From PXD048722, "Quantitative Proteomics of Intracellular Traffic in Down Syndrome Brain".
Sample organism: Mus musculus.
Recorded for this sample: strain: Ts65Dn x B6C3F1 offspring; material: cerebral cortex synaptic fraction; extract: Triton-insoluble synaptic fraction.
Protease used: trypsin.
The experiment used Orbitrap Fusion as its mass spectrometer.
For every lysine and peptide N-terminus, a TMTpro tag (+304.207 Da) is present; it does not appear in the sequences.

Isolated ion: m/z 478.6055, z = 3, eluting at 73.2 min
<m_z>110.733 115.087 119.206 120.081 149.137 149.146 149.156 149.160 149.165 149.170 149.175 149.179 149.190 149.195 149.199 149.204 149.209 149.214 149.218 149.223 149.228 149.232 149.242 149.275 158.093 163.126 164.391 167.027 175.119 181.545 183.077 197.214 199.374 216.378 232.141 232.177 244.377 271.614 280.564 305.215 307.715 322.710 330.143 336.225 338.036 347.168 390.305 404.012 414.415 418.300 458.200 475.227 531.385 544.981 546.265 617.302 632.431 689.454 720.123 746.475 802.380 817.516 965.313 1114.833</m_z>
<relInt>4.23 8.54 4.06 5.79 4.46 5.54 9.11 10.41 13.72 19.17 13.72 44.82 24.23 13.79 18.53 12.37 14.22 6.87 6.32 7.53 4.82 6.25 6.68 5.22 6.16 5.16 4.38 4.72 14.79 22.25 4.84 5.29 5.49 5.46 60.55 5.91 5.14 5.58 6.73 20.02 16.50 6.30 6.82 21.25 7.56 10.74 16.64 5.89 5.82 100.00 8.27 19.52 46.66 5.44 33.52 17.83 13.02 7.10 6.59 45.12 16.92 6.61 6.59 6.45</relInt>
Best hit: IITGGAAAQDGR
Match probability: 99%
Could also be: n/a
Chemical formula: C54[13C]7H105N17[15N]2O20
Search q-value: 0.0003
Source protein: Disks large homolog 1 (Dlg1, Q811D0)
Precursor neutral mass: 1432.795 Da
Residues the ladder does not order: none
Ions assigned: 158.093 y1-NH3, 175.119 y1, 232.141 y2, 305.215 cleaved tag, 330.143 y3-NH3, 347.168 y3, 390.305 a1, 418.300 b1, 458.200 y4-NH3, 475.227 y4, 531.385 b2, 546.265 y5, 617.302 y6, 632.431 b3, 689.454 b4, 746.475 b5, 802.380 y9, 817.516 b6